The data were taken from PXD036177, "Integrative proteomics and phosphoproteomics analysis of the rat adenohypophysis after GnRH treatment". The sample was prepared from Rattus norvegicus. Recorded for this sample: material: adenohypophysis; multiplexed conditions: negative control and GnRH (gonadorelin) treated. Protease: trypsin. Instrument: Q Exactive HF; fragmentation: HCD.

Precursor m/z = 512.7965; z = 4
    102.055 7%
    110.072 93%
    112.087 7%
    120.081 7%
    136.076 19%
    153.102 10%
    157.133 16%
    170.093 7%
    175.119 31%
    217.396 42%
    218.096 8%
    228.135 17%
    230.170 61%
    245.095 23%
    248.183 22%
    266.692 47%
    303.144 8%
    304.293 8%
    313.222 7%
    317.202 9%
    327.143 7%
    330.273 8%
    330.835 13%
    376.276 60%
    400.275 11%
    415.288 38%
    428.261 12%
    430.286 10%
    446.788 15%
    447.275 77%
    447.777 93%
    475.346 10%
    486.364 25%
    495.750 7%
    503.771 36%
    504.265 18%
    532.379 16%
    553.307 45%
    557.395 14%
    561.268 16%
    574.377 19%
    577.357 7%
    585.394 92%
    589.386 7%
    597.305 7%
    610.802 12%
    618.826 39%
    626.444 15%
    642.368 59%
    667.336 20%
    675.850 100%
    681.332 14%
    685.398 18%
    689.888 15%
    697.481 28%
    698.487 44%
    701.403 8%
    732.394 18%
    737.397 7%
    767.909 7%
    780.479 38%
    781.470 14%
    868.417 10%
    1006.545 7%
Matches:
1) K[+229.1629]GVAINMVTEEDK[+229.1629]R | near certain, 99%
Modifications: a TMT 6/10/11-plex tag on K1 and a TMT 6/10/11-plex tag on K13; Formula: C82[13C]8H156N22[15N]2O27S; Calculated mass: 2047.1502 Da; Precursor mass error: +3.3 ppm; Matched intensity: 40%; Bonds covered: 9 of 13; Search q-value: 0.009; Organism: Rattus norvegicus; Residues the ladder does not order: K1-G2, T9-D12
Labelled peaks: 102.055 is immonium E, 112.087 is immonium R-NH3, 175.119 is y_1, 228.135 is internal GVA, 230.170 is intact tag, 266.692 is y_2²⁺, 330.273 is a_1, 415.288 is b_2, 486.364 is a_3, 503.771 is y_6²⁺, 532.379 is y_2, 553.307 is y_7²⁺, 557.395 is a_4, 585.394 is b_4, 618.826 is y_8²⁺, 667.336 is y_9-NH3²⁺, 675.850 is y_9²⁺, 732.394 is y_10²⁺, 767.909 is y_11²⁺, 1006.545 is y_6